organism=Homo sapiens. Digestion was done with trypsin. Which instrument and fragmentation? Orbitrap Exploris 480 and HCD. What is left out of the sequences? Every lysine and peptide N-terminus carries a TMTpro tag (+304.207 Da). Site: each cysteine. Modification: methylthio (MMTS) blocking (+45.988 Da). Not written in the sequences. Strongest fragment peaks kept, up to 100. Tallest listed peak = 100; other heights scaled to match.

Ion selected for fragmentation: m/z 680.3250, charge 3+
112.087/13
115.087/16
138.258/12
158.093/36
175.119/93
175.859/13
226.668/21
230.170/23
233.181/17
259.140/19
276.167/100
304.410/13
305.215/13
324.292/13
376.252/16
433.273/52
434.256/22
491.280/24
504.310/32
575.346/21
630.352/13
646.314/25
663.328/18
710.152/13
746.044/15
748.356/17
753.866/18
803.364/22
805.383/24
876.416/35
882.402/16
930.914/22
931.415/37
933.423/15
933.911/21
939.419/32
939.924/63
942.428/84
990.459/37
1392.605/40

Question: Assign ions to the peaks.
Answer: 175.119 y1 +R; 276.167 y2 +T; 748.356 y6; 805.383 y7 +G; 876.416 y8 +A; 990.459 y9 +N; 1392.605 y13; 803.364 y15++ +GR; 434.256 b1 +E; 491.280 b2 +G; 646.314 b10++; 753.866 b12++ +TN; 882.402 b14++ +QE; 158.093 y1-NH3; 259.140 y2-NH3; 630.352 b3-NH3; 112.087 imm R-NH3; 305.215 tag ion

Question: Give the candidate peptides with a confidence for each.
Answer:
1. EGRGESENAGTNQETR 0.99

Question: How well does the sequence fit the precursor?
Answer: Theoretical m/z 680.3285; mass error -5.1 ppm.

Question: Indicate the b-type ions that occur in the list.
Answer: b1, b2, b10, b12 and b14.

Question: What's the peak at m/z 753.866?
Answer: The ion b12++ accounts for m/z 753.866: the first 12 residues (EGRGESENAGTN), charge 2+.

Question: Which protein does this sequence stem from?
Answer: Serine/arginine-rich splicing factor 4 (SRSF4, Q08170), residues 426 to 441.